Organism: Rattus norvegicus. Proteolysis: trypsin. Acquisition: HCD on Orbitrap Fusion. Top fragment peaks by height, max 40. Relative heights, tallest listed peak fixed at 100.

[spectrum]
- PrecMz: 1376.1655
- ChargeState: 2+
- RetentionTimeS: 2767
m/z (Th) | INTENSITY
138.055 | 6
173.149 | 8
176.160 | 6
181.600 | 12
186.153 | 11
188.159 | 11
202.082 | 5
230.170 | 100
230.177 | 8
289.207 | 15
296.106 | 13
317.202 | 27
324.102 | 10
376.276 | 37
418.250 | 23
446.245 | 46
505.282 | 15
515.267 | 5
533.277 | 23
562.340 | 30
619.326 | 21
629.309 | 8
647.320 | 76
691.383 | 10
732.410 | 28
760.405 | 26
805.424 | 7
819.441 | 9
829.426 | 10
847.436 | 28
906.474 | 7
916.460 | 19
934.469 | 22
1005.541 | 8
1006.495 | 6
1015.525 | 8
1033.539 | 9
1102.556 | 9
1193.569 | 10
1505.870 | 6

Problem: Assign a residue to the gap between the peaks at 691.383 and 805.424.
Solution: gap=114.041; residue=asparagine (N); residue mass=114.043

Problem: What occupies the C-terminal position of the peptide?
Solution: K, that is, lysine.

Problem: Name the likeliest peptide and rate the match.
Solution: (+229.16)-SESNLSSVC(+57.02)YIFESNNEGEK(+229.16)
Certainty: secure, 99%

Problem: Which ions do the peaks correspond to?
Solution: 376.276 = y1, 562.340 = y3, 691.383 = y4, 805.424 = y5, 1006.495 = y7, 317.202 = b1, 446.245 = b2, 533.277 = b3, 647.320 = b4, 760.405 = b5, 847.436 = b6, 934.469 = b7, 1033.539 = b8, 1193.569 = b9, 515.267 = b3-H2O, 629.309 = b4-H2O, 829.426 = b6-H2O, 916.460 = b7-H2O, 1015.525 = b8-H2O, 289.207 = a1, 418.250 = a2, 505.282 = a3, 619.326 = a4, 732.410 = a5, 819.441 = a6, 906.474 = a7, 1005.541 = a8, 202.082 = SN internal, 296.106 = C(+57.02)Y-CO internal, 324.102 = C(+57.02)Y internal, 230.170 = whole tag

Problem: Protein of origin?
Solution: Adaptor protein, phosphotyrosine interacting with PH domain and leucine zipper 1 (Appl1, A0ABK0M7T7), residues 607 to 626.

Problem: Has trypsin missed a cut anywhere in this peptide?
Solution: Missed sites: 0.

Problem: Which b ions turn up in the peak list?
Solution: b1, b2, b3, b4, b5, b6, b7, b8 and b9.